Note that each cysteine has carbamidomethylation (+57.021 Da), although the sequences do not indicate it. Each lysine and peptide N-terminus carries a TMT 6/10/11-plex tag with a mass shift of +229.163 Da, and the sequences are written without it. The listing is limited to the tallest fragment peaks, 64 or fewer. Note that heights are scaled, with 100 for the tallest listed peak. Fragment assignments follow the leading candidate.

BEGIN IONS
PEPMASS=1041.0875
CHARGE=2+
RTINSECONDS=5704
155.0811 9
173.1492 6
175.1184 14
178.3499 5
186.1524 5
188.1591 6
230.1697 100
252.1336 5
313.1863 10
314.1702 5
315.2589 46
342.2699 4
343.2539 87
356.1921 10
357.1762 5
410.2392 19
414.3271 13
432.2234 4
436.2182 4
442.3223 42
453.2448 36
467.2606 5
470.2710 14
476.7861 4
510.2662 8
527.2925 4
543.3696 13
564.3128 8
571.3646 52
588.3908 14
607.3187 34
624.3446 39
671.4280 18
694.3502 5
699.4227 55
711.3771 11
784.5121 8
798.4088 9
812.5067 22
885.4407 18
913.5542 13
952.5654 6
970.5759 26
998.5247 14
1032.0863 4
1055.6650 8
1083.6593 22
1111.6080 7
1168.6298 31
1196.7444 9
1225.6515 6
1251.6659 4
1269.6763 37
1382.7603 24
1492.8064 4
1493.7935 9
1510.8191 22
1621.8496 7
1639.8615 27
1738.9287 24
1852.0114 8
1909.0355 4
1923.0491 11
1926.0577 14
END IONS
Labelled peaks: [(155.08, "PG internal"), (175.12, "y1"), (230.17, "tag ion"), (252.13, "PGP internal"), (315.26, "a1"), (343.25, "b1"), (356.19, "y3-17"), (357.18, "VEQ internal"), (414.33, "a2"), (442.32, "b2"), (453.24, "y4-17"), (470.27, "y4"), (510.27, "y5-17"), (527.29, "y5"), (543.37, "a3"), (571.36, "b3"), (607.32, "y6-17"), (624.34, "y6"), (671.43, "a4"), (694.35, "y7-17"), (699.42, "b4"), (711.38, "y7"), (784.51, "a5"), (798.41, "y8"), (812.51, "b5"), (885.44, "y9"), (913.55, "b6"), (952.57, "b7-18"), (970.58, "b7"), (998.52, "y10"), (1032.09, "prec-18^2+"), (1055.67, "a8"), (1083.66, "b8"), (1111.61, "y11"), (1168.63, "y12"), (1196.74, "b9"), (1251.67, "y13-18"), (1269.68, "y13"), (1382.76, "y14"), (1492.81, "y15-18"), (1493.79, "y15-17"), (1510.82, "y15"), (1621.85, "y16-18"), (1639.86, "y16"), (1738.93, "y17")]
Best match: LVEQLTGLISSSPGPPTR, probability 99%
Calculated monoisotopic mass: 2080.1731 Da | Matched intensity: 87% | Precursor neutral mass: 2080.160 Da | Residues the ladder does not order: P15-T17

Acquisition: The study's record names Homo sapiens and Mus musculus. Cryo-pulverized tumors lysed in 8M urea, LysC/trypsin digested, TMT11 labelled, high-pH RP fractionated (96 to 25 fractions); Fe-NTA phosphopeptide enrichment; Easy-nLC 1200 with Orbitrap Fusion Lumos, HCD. Conditions of this sample: material: patient-derived xenograft tumor; clinical group: ER-positive breast cancer; fraction: 05. Digest: trypsin. The fragmentation method was HCD.